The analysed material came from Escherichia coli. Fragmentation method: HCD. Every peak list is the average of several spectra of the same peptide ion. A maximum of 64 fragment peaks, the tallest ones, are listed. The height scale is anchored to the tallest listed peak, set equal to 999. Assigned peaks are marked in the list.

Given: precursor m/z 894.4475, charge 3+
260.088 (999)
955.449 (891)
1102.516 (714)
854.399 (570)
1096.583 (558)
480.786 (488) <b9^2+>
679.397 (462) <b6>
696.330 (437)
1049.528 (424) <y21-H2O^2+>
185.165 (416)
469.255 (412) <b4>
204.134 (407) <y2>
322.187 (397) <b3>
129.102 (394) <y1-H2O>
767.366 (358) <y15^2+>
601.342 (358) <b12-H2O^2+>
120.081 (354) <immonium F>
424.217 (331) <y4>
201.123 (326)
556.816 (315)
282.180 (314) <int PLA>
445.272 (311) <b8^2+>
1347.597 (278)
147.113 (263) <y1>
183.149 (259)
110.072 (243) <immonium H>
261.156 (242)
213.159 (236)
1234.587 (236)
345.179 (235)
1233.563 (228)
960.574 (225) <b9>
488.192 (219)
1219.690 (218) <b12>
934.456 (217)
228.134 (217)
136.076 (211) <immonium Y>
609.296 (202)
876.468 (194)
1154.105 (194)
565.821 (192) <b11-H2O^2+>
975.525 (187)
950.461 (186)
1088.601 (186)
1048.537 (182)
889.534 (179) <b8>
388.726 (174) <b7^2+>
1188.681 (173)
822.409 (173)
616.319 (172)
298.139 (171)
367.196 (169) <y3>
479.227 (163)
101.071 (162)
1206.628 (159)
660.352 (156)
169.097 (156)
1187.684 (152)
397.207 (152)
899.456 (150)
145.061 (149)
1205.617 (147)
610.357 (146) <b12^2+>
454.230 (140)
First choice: ALHFPLPLASTALN(deam)MFTSASN(deam)AGYGK
How sure: confident, 99%
PTMs: deamidation on N14 and deamidation on N21 | Monoisotopic mass: 2680.3207 Da | Bond coverage: 12 of 25 | Order not fixed by the main ion series: A1-H3, P5-L6, S10-T11, L13-A22